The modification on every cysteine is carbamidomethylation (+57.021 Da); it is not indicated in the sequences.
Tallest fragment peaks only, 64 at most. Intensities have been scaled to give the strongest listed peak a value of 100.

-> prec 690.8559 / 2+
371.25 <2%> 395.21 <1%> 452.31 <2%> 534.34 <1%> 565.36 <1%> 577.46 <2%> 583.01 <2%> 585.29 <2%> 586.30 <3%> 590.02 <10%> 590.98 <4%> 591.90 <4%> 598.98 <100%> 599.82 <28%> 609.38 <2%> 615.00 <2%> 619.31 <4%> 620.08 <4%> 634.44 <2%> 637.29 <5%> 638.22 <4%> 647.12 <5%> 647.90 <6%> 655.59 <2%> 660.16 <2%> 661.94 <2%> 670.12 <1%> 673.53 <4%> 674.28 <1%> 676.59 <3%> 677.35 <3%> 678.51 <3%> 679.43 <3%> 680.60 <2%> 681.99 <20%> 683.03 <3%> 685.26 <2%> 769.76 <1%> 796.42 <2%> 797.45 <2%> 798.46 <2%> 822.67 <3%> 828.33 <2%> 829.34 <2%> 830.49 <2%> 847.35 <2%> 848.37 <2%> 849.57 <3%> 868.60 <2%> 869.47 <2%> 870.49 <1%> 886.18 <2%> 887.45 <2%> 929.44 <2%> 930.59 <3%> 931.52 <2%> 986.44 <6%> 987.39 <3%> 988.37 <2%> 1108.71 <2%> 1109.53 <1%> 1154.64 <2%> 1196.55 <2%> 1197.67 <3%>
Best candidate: ALPLGTFM[Oxidation]DMLR (95%)
Chemical formula: C61H101N15O17S2; Calculated monoisotopic mass: 1379.6941 Da; Cleavages seen: 3 of 11; Source protein: Peptidase C14 caspase domain-containing protein (KP509_03G019900, A0A8T2V535); Organism: Ceratopteris richardii; Order not shown by the fragments: A1-L2, P3-L4, T6-R12
Peak assignments:
  452.31 b5
  590.02 y10-H2O 2+
  598.98 y10 2+
  681.99 precursor-H2O 2+
  929.44 y7
  986.44 y8
  987.39 y8 M+1
  1196.55 y10

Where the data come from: The sample material stems from Ceratopteris richardii. Sample details: run type: fraction series; material: frond extract; extract: native extract, size exclusion chromatography. Protein digestion was performed with trypsin. Which instrument? Orbitrap Fusion. Fragment m/z values are accurate only to about 0.5.